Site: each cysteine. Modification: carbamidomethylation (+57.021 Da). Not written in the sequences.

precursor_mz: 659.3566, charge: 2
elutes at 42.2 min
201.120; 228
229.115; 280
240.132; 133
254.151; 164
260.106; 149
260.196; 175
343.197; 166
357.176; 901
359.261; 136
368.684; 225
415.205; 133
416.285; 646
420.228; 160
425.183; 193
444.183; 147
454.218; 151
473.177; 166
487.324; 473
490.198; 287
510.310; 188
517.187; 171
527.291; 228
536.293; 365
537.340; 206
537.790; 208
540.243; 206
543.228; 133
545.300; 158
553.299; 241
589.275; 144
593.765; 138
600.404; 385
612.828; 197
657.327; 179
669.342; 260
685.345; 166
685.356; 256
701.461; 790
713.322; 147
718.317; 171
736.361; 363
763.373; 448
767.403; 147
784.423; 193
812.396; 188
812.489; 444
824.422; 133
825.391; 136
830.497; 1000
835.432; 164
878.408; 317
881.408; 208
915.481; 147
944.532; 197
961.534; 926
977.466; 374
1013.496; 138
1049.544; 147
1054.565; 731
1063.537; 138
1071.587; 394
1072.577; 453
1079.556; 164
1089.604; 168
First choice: DLQMETLAGVLK, 0.99
Theoretical neutral mass: 1316.7010 Da; Error: -1.8 ppm; Explained intensity: 49%; Cleavages seen: 9 of 11; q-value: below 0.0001; Observed mass: 1316.699 Da
Labelled peaks:
mz,ion
830.497,y8
961.534,y9
357.176,b3
701.461,y7
416.285,y4
487.324,y5
1072.577,y10-NH3
812.489,y8-H2O
1071.587,y10-H2O
600.404,y6
536.293,y10-H2O(2+)
490.198,int. QMET
229.115,b2
201.120,a2
260.196,y2
718.317,b6
1089.604,y10
343.197,int. TLAG
545.300,y10(2+)
260.106,int. QM
359.261,y3
Probable co-eluting peptide: PQASTISVLVVDDQLTMR [z=3] - b7 685.345, y6 763.373, b8 784.423, y8 977.466

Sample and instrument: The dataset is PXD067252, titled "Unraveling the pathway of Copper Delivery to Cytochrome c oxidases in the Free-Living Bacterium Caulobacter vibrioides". Sample from Caulobacter vibrioides NA1000. Conditions of this sample: strain: NA1000; material: whole cells. Digestion: trypsin. For these measurements the instrument was timsTOF Pro.